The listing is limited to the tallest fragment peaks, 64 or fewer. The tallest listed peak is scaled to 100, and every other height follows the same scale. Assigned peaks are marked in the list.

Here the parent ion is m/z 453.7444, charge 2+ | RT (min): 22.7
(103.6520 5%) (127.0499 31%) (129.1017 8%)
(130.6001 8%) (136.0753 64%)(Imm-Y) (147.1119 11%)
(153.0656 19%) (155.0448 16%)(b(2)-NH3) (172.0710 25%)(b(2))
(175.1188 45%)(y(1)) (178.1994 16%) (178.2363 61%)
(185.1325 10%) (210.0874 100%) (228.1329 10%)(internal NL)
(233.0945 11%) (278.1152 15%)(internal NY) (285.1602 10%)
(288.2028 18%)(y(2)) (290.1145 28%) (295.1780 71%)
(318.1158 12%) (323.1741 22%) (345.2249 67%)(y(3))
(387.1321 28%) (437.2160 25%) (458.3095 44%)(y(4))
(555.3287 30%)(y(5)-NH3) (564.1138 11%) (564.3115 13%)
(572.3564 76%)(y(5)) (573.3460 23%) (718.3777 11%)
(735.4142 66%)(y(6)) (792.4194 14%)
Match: GNYNLGLR
Posterior probability: 0.99
Formula: C39H63N13O12
Calculated monoisotopic mass: 905.4719 Da
Error: +2.6 ppm
Explained intensity: 46%
Neutral mass: 905.474 Da
Order taken from the database: G1-N2

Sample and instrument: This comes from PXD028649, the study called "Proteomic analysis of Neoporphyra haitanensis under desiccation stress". In terms of species, the sample is from Pyropia haitanensis. The sample was digested using trypsin. Fragmentation was carried out by HCD, with Orbitrap Fusion Lumos as the instrument.